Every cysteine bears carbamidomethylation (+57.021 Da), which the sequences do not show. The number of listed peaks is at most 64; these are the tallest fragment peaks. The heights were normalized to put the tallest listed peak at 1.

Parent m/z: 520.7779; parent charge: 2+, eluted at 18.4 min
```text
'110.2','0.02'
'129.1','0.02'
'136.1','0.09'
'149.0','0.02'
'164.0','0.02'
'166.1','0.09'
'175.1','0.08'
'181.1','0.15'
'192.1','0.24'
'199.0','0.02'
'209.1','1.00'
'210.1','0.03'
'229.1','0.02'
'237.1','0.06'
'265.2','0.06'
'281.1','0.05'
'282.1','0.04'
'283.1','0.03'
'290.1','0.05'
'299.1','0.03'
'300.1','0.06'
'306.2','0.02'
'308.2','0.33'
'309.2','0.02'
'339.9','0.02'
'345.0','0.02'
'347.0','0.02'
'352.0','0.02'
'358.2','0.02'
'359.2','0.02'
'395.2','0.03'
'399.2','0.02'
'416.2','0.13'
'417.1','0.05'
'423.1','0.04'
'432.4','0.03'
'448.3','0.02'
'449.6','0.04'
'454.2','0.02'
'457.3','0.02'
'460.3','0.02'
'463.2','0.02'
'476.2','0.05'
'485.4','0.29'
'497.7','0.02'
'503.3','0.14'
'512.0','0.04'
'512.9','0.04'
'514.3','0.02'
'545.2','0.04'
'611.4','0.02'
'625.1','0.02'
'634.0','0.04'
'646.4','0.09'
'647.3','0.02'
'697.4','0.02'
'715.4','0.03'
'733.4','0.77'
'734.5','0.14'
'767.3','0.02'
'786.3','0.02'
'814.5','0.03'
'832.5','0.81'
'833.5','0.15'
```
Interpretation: AHVSTEGLAR
ID confidence: very high
Formula: C43H73N15O15; Theoretical neutral mass: 1039.5411 Da; Bond coverage: 8 of 9; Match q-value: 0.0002; Protein: Phosphoglycerate kinase (pgk, A0ABU5LNN6); Position in protein: 155-164; Observed mass: 1039.541 Da; Order taken from the database: L8-A9
Fragment ions: {"y1": 175.1, "y3": 359.2, "y4": 416.2, "y5": 545.2, "y6": 646.4, "y7": 733.4, "y8": 832.5, "y9++": 485.4, "b2": 209.1, "b3": 308.2, "b4": 395.2, "y2-NH3": 229.1, "y7-H2O": 715.4, "y8-H2O": 814.5, "b2-NH3": 192.1, "b3-H2O": 290.1, "a2": 181.1, "y4 M+1": 417.1, "y6 M+1": 647.3, "y7 M+1": 734.5, "y8 M+1": 833.5}

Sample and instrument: The study's record names Rhizobium sp. Leaf68 and Sphingomonas sp. Leaf257. Protein digestion was performed with trypsin. Precursors were fragmented using HCD; instrument: Orbitrap Fusion. MS2 resolution: low (0.5 m/z tolerance).